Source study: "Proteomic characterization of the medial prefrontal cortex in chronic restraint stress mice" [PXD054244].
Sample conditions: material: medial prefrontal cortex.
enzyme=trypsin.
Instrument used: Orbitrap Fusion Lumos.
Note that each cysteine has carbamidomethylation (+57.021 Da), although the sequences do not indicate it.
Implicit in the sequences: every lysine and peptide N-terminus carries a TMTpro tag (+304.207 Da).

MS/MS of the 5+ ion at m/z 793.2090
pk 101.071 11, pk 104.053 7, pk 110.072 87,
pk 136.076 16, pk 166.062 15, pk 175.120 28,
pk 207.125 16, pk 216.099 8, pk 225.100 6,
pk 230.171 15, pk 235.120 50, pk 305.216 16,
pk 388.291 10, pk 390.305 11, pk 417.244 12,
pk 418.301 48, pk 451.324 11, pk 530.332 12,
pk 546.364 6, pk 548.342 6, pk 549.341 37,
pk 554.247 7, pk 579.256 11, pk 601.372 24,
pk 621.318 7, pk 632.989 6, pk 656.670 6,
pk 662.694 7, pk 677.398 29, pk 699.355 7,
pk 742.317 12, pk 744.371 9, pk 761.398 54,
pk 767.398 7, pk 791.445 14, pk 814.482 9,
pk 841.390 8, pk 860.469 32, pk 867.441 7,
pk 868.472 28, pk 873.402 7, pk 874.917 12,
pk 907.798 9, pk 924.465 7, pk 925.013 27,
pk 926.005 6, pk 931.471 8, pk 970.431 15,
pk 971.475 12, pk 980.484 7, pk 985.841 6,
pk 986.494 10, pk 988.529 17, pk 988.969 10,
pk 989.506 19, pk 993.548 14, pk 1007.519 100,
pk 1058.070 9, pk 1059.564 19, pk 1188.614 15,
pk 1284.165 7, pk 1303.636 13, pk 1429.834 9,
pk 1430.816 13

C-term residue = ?
R, arginine.

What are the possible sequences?
#1 IMQNTDPHSQEYVEHLKDEAQVCAIIER: high, 99%

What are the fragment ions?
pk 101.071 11 imm Q, pk 104.053 7 imm M, pk 110.072 87 imm H,
pk 136.076 16 imm Y, pk 166.062 15 ?, pk 175.120 28 y1,
pk 207.125 16 int PH-CO, pk 216.099 8 int NT, pk 225.100 6 int HS,
pk 230.171 15 ?, pk 235.120 50 int PH, pk 305.216 16 cleaved tag,
pk 388.291 10 ?, pk 390.305 11 a1, pk 417.244 12 y3,
pk 418.301 48 b1, pk 451.324 11 ?, pk 530.332 12 y4,
pk 546.364 6 ?, pk 548.342 6 int KD, pk 549.341 37 b2,
pk 554.247 7 ?, pk 579.256 11 int PHSQE, pk 601.372 24 y5,
pk 621.318 7 b8^2, pk 632.989 6 ?, pk 656.670 6 ?,
pk 662.694 7 y14^3, pk 677.398 29 b3, pk 699.355 7 ?,
pk 742.317 12 int PHSQEY, pk 744.371 9 y6-NH3, pk 761.398 54 y6,
pk 767.398 7 ?, pk 791.445 14 b4, pk 814.482 9 ?,
pk 841.390 8 ?, pk 860.469 32 y7, pk 867.441 7 ?,
pk 868.472 28 y12^2, pk 873.402 7 ?, pk 874.917 12 b12^2,
pk 907.798 9 y20^3, pk 924.465 7 b13^2, pk 925.013 27 y13^2,
pk 926.005 6 ?, pk 931.471 8 ?, pk 970.431 15 ?,
pk 971.475 12 ?, pk 980.484 7 ?, pk 985.841 6 y22^3,
pk 986.494 10 ?, pk 988.529 17 y8, pk 988.969 10 b14^2,
pk 989.506 19 b6-H2O, pk 993.548 14 y14^2, pk 1007.519 100 b6,
pk 1058.070 9 y15^2, pk 1059.564 19 y9, pk 1188.614 15 y10,
pk 1284.165 7 ?, pk 1303.636 13 y11, pk 1429.834 9 ?,
pk 1430.816 13 ?